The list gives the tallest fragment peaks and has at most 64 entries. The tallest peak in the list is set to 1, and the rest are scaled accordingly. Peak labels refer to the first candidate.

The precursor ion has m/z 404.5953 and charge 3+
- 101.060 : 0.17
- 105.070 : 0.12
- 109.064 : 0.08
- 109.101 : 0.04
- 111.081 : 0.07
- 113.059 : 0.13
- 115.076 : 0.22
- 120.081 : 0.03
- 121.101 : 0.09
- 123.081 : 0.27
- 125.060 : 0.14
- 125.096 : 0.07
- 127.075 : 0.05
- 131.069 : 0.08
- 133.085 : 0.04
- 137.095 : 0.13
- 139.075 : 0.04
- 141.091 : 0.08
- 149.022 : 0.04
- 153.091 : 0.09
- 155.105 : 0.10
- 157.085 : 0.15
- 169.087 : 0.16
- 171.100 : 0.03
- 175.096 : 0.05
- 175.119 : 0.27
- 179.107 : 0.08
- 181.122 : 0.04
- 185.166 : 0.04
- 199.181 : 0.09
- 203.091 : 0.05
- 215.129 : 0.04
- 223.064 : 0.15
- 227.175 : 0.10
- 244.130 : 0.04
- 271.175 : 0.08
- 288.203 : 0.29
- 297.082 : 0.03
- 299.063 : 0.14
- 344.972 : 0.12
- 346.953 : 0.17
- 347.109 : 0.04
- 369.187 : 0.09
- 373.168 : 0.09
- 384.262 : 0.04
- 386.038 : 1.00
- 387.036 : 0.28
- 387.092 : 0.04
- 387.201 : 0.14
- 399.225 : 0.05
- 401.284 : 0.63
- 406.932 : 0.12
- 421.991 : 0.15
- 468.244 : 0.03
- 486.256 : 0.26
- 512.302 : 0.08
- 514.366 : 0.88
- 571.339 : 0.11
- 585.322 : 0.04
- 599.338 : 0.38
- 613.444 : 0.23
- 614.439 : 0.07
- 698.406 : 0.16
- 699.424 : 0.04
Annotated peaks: 175.119 = y1 | 244.130 = b2 | 271.175 = y2-NH3 | 288.203 = y2 | 373.168 = b3 | 384.262 = y3-NH3 | 401.284 = y3 | 468.244 = b4-H2O | 486.256 = b4 | 514.366 = y4 | 599.338 = b5 | 613.444 = y5 | 698.406 = b6
Matches:
  DKELLVLLLR - 0.99
Formula: C56H102N14O15
Precursor error: -0.7 ppm
Protein's organism: Bacillus subtilis
Measured neutral mass: 1210.764 Da
Order not fixed by the main ion series: D1-K2

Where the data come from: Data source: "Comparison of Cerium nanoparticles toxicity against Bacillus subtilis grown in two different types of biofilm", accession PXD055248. The sample analysed here came from Bacillus subtilis. The study compares the proteome of Bacillus subtilis grown in two biofilm modes, pellicle biofilm and swarming, and the bacterial response to cerium oxide and SiO2 nanoparticles at high and low concentrations in each mode. Shotgun proteomics was used to find differences linked to growth mode, such as sporulation, and to nanoparticle exposure, such as iron homeostasis. Sample conditions: strain: NCIB3610. The proteins had been digested by trypsin. Spectrometer: Q Exactive.